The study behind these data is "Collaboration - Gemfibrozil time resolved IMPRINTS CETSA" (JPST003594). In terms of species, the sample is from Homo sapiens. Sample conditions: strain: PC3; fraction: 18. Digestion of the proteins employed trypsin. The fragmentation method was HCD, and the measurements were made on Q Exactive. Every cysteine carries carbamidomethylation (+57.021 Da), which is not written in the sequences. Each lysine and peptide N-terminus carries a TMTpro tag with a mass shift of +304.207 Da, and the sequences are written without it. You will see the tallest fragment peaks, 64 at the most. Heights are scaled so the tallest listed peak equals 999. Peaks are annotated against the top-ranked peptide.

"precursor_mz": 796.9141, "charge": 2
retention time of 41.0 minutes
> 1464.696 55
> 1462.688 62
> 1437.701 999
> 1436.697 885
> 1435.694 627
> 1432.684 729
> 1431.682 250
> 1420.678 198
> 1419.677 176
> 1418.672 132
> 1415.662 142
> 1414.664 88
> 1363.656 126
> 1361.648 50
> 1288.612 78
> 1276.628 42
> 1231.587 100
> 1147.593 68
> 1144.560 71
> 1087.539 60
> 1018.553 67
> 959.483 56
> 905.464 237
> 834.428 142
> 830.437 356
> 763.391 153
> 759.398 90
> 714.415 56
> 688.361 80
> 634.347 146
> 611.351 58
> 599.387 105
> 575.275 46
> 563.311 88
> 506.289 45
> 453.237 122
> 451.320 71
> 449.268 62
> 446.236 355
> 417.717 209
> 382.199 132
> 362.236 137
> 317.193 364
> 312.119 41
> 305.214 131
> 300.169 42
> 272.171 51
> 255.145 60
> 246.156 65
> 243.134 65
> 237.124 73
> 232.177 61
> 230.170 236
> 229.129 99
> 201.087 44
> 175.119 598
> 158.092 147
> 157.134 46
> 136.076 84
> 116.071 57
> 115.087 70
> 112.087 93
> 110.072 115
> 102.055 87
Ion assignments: 175.119 [y1], 246.156 [y2], 317.193 [y3], 446.236 [y4], 575.275 [y5], 688.361 [y6], 759.398 [y7], 830.437 [y8], 959.483 [y9], 1087.539 [y11], 1144.560 [y12], 1231.587 [y13], 362.236 [b1], 449.268 [b2], 506.289 [b3], 563.311 [b4], 634.347 [b5], 763.391 [b6], 834.428 [b7], 905.464 [b8], 1018.553 [b9], 1147.593 [b10], 1276.628 [b11], 158.092 [y1-NH3], 229.129 [y2-NH3], 300.169 [y3-NH3], 102.055 [immonium E], 112.087 [immonium R-NH3], 305.214 [intact tag]
Putative peptide: GSGGAEAALEEAAR
How sure: 0.99
Modified residues: only the fixed ones; Monoisotopic mass: 1591.8127 Da; Mass error: +0.6 ppm; Intensity explained: 39%; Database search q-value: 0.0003; Source protein: Metallo-beta-lactamase domain-containing protein 1 (MBLAC1, A4D2B0); Location: 64-77; Protein's organism: Homo sapiens; Neutral mass: 1591.814 Da